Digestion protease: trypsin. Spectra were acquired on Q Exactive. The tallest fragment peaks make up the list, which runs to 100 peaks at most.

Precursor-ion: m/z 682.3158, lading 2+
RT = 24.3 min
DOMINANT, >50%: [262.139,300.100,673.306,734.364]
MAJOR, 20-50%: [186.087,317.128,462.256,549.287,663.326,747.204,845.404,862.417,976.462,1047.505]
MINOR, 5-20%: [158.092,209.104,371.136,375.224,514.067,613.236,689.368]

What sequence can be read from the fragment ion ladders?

Precursor m/z 682.3158, charge 2+, neutral mass 1362.617 Da.

y ladder from the C-terminus, baseline water + proton = 19.018:
y2 262.139: +243.121 = a gap consistent with D + K, or R + S
y3 375.224: +113.085 = L/I
y4 462.256: +87.032 = S
y5 549.287: +87.031 = S
y6 663.326: +114.039 = N
y7 734.364: +71.038 = A
y8 862.417: +128.053 = Q
y9 976.462: +114.045 = N
y10 1047.505: +71.043 = A
What is left from the last y ion to MH+: 316.12 = a gap consistent with C(+57.02) + R

b ladder (N-terminus first), start = proton (1.007):
b2 186.087: +185.080 = a gap consistent with A + N, or G + Q
b3 317.128: +131.041 = M

The steps fix (185.080 Da)MANQANSSL(243.121 Da), where a mass stands for residues that they leave open. Leu and Ile weigh the same, so both are written L.

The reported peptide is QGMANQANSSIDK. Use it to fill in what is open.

QG accounts for the 185.080 gap (calc. 185.080).
DK accounts for the 243.121 gap (calc. 243.122).
The peptide's calculated mass is 1362.620 Da.

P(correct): 99%
Fragment assignments: y2 at 262.14; y3 at 375.22; y4 at 462.26; y5 at 549.29; y6 at 663.33; y7 at 734.36; y8 at 862.42; y9 at 976.46; y10 at 1047.51; b2 at 186.09; b3 at 317.13; y8-NH3 at 845.40; b3-NH3 at 300.10; b4-NH3 at 371.14; b6-NH3 at 613.24; a2 at 158.09; p-H2O 2+ at 673.31